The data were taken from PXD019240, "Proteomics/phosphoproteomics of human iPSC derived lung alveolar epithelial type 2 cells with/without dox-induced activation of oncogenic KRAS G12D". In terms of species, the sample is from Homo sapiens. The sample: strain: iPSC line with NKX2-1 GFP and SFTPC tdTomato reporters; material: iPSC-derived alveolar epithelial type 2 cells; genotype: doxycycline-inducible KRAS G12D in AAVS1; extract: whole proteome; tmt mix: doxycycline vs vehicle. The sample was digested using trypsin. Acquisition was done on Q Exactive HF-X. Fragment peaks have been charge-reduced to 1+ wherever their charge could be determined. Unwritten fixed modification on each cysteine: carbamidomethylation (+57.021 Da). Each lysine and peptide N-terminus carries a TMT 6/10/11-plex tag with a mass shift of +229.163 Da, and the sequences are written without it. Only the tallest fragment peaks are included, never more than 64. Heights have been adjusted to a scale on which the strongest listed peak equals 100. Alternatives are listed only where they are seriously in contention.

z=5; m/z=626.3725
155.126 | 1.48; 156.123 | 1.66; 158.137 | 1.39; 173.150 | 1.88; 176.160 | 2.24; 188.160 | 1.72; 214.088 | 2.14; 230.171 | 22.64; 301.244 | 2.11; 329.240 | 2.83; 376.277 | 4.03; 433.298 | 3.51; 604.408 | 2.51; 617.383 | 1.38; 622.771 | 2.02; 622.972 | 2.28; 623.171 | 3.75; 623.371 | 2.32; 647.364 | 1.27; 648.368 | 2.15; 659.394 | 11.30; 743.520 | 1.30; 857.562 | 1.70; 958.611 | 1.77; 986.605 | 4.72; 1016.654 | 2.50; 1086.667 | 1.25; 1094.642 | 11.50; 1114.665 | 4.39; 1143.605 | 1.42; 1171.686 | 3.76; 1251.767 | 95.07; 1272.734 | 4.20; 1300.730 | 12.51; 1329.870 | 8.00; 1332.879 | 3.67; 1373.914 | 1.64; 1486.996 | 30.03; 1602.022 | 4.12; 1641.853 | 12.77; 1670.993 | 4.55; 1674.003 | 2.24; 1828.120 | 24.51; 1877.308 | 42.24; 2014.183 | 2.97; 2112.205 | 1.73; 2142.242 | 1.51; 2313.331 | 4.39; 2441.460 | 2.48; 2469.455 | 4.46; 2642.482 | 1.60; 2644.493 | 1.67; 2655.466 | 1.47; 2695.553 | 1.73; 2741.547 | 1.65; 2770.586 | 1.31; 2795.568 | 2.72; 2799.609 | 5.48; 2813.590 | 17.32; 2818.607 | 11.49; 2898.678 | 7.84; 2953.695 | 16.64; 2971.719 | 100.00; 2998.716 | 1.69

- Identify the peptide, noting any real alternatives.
  - VGKNEQGEPEDLKKPEGK (prob. 99%)

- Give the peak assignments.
  230.171 -> whole tag, 301.244 -> a1+, 329.240 -> b1+, 376.277 -> y1+, 433.298 -> y2+, 622.771 -> p-H2O^5, 622.972 -> p-NH3^5, 623.171 -> p-NH3^5 M+1, 623.371 -> p-NH3^5 M+2, 659.394 -> y4+, 743.520 -> b3+, 857.562 -> b4+, 958.611 -> a5+, 986.605 -> b5+, 1016.654 -> y5+, 1086.667 -> a6+, 1114.665 -> b6+, 1171.686 -> b7+, 1272.734 -> a8+, 1300.730 -> b8+, 1373.914 -> y6+, 1486.996 -> y7+, 1602.022 -> y8+, 1641.853 -> b11+, 1828.120 -> y10+, 2014.183 -> y12+, 2112.205 -> b13+, 2142.242 -> y13+, 2441.460 -> a14+, 2469.455 -> b14+, 2695.553 -> b16+, 2799.609 -> y17+

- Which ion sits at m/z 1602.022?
  The peak at m/z 1602.022 belongs to y8+, i.e. the last 8 residues (DLKKPEGK), charge 1+.